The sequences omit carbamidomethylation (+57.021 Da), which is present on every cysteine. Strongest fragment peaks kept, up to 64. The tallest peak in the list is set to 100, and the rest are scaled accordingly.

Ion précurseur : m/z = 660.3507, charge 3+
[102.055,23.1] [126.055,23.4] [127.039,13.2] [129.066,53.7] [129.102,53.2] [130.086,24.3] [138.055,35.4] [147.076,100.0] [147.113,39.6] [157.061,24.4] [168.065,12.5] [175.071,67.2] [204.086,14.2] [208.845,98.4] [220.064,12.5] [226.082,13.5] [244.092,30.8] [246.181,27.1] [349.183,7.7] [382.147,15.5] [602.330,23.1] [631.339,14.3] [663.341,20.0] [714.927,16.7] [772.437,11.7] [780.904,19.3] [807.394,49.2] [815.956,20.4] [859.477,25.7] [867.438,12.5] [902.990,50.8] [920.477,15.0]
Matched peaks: y1 (147.113), y2 (246.181), y13++ (714.927), y14++ (772.437), y15++ (815.956), y16++ (859.477), y17++ (902.990), y17+++ (602.330), y18+++ (631.339), b2 (175.071), b17++ (867.438), y1-H2O (129.102), y1-NH3 (130.086), b2-H2O (157.061), b3-H2O (244.092), a2 (147.076), immonium E (102.055)
Assignment: SSSSSDELRKSGKAEAIVK (prob. 90%)
Calculated monoisotopic mass: 1978.0331 Da | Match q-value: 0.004 | Measured neutral mass: 1978.030 Da

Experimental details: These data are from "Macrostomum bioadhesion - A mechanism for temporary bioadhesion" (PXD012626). In terms of species, the sample is from Macrostomum lignano. Sample conditions: strain: DV1; material: adhesive footprints. Digestion enzyme: chymotrypsin. Instrument and fragmentation method: Q Exactive, HCD.